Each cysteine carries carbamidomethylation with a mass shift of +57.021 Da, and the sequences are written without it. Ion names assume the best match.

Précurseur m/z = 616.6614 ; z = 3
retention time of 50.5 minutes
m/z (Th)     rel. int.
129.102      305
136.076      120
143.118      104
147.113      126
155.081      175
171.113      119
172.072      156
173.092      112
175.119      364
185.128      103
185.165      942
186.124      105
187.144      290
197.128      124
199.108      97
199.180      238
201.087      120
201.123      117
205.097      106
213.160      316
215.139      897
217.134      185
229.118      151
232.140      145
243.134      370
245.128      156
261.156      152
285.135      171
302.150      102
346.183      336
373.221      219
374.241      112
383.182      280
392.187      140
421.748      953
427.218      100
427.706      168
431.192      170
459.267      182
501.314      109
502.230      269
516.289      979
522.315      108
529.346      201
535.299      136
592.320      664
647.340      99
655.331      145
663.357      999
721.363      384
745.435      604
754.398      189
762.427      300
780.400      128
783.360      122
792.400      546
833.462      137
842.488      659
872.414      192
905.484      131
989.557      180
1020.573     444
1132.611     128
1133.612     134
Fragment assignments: y1 (175.119); y3 (346.183); y4 (459.267); y6 (663.357); y7 (762.427); y8 (833.462); y11 (1132.611); b2 (215.139); b2-H2O (197.128); a2 (187.144); PGF internal (302.150); PGFE internal (431.192); PGFEA internal (502.230); y11 iso1 (1133.612)
Peptide: LTPGFEAPTTAVFGLGNR
Certainty: 99%
Modified residues: none
Theoretical neutral mass: 1846.9577 Da
Precursor error: +2.5 ppm
Bonds covered: 8 of 17
Neutral mass: 1846.962 Da
Order not fixed by the main ion series: L1-T2, P3-A7, P8-T10, F13-G14, G16-N17

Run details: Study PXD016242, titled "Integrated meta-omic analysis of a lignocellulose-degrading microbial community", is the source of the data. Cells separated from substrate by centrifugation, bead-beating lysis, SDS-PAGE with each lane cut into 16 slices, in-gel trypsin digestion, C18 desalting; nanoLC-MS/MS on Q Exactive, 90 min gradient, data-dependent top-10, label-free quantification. Sample conditions: organism: SEM1b microbial consortium (Ruminiclostridium thermocellum, Coprothermobacter proteolyticus, Methanothermobacter thermautotrophicus and others); material: cells from culture; medium: spruce cellulose medium; time: 23 h. Protein digestion was performed with trypsin. The fragmentation method was HCD, and the measurements were made on Q Exactive.